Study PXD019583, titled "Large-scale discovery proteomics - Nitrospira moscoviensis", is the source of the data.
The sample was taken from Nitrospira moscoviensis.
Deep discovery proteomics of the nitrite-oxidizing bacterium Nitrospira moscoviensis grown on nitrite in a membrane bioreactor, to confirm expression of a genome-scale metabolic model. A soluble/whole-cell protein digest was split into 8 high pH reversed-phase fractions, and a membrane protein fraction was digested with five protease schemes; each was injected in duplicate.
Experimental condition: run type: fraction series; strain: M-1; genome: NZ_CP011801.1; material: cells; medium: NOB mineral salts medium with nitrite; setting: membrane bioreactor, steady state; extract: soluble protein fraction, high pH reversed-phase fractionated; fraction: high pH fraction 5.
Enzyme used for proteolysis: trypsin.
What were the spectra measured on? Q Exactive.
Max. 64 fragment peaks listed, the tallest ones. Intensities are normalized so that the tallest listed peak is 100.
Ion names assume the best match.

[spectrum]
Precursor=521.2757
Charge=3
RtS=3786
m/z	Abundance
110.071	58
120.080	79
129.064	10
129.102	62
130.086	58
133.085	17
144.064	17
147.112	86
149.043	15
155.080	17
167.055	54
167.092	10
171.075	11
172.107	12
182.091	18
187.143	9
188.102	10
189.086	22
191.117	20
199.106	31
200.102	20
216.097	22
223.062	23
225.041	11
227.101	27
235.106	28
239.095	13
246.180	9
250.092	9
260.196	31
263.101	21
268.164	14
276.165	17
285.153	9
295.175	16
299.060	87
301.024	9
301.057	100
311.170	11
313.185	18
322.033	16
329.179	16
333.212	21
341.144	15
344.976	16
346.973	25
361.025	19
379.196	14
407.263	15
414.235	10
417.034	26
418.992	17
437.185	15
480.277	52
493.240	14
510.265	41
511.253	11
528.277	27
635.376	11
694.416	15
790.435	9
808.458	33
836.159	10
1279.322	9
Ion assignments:
147.112: y1 +K
246.180: y2 +V
333.212: y3 +S
480.277: y4 +F
694.416: y6 +TI
808.458: y7 +N
200.102: b2 +QA
313.185: b3 +I
414.235: b4 +T
528.277: b5 +N
129.102: y1-H2O
130.086: y1-NH3
790.435: y7-H2O
182.091: b2-H2O
295.175: b3-H2O
510.265: b5-H2O
511.253: b5-NH3
172.107: a2
311.170: internal-ITN-H2O
329.179: internal-ITN
341.144: internal-NPE
120.080: imm. F
Top candidate: QAITNPENTIFSVK
Estimated confidence: firm
Molecular formula: C69H112N18O23
Explained intensity: 41%
Protein: Chaperone protein DnaK (dnaK, A0A0K2GDF1)
Protein's organism: Nitrospira moscoviensis